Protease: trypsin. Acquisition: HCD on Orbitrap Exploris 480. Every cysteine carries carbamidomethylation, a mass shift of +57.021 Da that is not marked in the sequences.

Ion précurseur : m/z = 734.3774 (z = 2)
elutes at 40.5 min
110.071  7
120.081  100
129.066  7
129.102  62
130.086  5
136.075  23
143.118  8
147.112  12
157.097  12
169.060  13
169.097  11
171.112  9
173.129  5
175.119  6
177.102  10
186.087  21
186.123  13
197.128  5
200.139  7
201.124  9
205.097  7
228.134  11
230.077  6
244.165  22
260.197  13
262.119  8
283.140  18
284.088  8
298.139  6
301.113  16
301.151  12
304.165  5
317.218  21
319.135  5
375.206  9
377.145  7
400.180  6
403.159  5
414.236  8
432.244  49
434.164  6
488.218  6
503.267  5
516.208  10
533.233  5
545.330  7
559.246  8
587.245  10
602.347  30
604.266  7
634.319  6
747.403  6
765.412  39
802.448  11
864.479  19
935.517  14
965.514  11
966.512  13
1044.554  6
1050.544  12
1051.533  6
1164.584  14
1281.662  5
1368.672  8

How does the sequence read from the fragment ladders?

The precursor is at m/z 734.3774, its charge is 2+, and its neutral mass is 1466.740 Da.

Take water plus a proton (19.018) as the start and read the y series from the C-terminus:
y2 260.197: +241.179 = a mass that would fit K + L/I
y3 317.218: +57.021 = G
y4 432.244: +115.026 = a gap consistent with D
y5 545.330: +113.086 = L/I
y6 602.347: +57.017 = G
y7 765.412: +163.065 = Y
y8 864.479: +99.067 = V
y9 935.517: +71.038 = A
y10 1050.544: +115.027 = D
y11 1164.584: +114.040 = N
y13 1368.672: +204.088 = a mass that would fit F + G
From the end of the y ladder to the whole peptide (MH+): 99.08 = V

b ions: N-terminus first, starting mass one proton (1.007):
b ion 157.097: +156.090 = a mass that would fit R, or G + V
b ion 304.165: +147.068 = F
b ion 533.233: +229.068 = a mass that would fit D + N
b ion 604.266: +71.033 = A

Given the precursor mass, the b ion at 157.097 and the y ion at 1368.672 break bonds that are 57.01 apart: G

That gives VGFNDAVYGL<gap 115.026>G<gap 241.179>; these steps do not settle the rest. Read L as L or I.

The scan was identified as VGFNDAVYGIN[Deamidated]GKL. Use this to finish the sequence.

N[Deamidated] weighs 115.027, for the gap of 115.026.
KL weighs 241.179, for the gap of 241.179.
Total: 1466.741 Da calculated, 1466.740 Da from the precursor.

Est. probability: 0.99
Fragment annotation: 120.081 = imm(F); 129.102 = a2+; 136.075 = imm(Y); 143.118 = int(AV-CO); 157.097 = b2+; 171.112 = int(AV); 177.102 = int(GF-CO); 186.123 = int(GK); 205.097 = int(GF); 230.077 = int(ND); 260.197 = y2+; 262.119 = int(FN); 301.113 = int(NDA); 301.151 = int(N[Deamidated]GK); 304.165 = b3+; 317.218 = y3+; 377.145 = int(FND); 400.180 = int(NDAV); 414.236 = y4-H2O+; 432.244 = y4+; 434.164 = int(GFND); 516.208 = b5-NH3+; 533.233 = b5+; 545.330 = y5+; 587.245 = b6-NH3+; 602.347 = y6+; 604.266 = b6+; 765.412 = y7+; 864.479 = y8+; 935.517 = y9+; 1050.544 = y10+; 1164.584 = y11+; 1368.672 = y13+